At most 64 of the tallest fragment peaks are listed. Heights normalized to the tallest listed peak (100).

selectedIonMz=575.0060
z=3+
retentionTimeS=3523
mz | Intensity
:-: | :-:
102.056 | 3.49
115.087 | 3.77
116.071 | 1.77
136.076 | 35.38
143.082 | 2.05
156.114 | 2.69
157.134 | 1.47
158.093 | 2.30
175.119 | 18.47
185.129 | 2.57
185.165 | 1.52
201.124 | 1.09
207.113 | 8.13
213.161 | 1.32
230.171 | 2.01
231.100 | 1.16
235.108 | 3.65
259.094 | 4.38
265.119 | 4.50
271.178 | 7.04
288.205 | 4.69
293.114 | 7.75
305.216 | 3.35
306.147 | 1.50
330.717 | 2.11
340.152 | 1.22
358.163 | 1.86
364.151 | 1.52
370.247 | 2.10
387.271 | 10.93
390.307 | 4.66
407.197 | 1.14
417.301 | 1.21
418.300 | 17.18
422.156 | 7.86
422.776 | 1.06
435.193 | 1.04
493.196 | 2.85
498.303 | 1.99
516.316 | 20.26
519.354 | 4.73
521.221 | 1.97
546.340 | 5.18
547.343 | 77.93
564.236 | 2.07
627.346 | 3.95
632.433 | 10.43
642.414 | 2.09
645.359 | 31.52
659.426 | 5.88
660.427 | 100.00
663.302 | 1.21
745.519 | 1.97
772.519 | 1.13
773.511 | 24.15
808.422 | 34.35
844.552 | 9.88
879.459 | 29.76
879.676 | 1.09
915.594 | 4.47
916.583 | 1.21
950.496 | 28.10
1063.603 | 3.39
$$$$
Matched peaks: 175.119: y(1), 288.205: y(2), 387.271: y(3), 516.316: y(4), 645.359: y(5), 808.422: y(6), 879.459: y(7), 950.496: y(8), 418.300: b(1), 547.343: b(2), 660.427: b(3), 773.511: b(4), 844.552: b(5), 915.594: b(6), 158.093: y(1)-NH3, 271.178: y(2)-NH3, 370.247: y(3)-NH3, 498.303: y(4)-H2O, 627.346: y(5)-H2O, 642.414: b(3)-H2O, 390.307: a(1), 632.433: a(3), 745.519: a(4), 115.087: internal AA-CO, 143.082: internal AA, 157.134: internal LA-CO, 185.129: internal LA, 185.165: internal VI-CO, 207.113: internal AY-CO, 213.161: internal VI, 231.100: internal EE-CO, 235.108: internal AY, 259.094: internal EE, 265.119: internal YE-CO, 293.114: internal YE, 306.147: internal AAY, 340.152: internal EEV-H2O, 358.163: internal EEV, 364.151: internal AYE, 422.156: internal YEE, 493.196: internal AYEE, 102.056: Imm-E, 136.076: Imm-Y, 305.216: tag ion
Proposed peptide: [+304.2071]-LELLAAYEEVIR
Assignment confidence: very high, 99%
Competing matches: none
PTMs: a TMTpro tag on the N-terminus | Molecular formula: C73[13C]7H132N16[15N]2O23 | Error: +4.3 ppm | From protein: Drebrin (Dbn1, Q9QXS6) | Species: Mus musculus | Observed mass: 1721.996 Da | Order not shown by the fragments: none

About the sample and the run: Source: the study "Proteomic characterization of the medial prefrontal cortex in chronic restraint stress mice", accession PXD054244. The sample originates from Mus musculus. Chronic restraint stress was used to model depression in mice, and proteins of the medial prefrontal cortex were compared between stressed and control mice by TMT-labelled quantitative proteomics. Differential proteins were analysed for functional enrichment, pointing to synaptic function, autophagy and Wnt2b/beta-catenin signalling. Conditions of this sample: material: medial prefrontal cortex. Digestion protease: trypsin. Measurements were performed with Orbitrap Fusion Lumos as the instrument.